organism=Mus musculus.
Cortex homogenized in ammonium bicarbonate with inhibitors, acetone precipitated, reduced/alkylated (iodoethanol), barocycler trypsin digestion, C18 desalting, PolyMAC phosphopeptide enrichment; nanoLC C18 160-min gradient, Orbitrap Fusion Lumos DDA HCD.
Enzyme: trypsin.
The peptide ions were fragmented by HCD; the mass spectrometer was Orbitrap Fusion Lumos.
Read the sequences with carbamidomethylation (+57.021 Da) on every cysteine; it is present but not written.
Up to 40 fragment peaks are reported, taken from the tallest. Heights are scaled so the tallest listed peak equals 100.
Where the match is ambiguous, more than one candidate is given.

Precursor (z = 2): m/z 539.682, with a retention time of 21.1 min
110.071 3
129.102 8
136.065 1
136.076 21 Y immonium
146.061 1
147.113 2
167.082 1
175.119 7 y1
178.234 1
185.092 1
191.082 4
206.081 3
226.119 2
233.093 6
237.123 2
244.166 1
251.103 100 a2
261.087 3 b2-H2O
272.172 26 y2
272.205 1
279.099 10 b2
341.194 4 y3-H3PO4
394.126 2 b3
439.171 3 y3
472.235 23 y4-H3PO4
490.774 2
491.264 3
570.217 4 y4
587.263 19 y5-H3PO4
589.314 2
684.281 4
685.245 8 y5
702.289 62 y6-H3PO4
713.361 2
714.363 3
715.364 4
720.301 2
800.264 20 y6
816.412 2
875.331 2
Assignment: DYDDMS[+79.9663]PR [confident]
Formula: C40H60N11O20PS; Monoisotopic mass: 1077.3474 Da; Share of listed intensity explained: 83%; Backbone bonds with an ion: 6 of 7; From protein: Heterogeneous nuclear ribonucleoprotein K (Hnrnpk, P61979); Measured neutral mass: 1077.349 Da; Order taken from the database: D1-Y2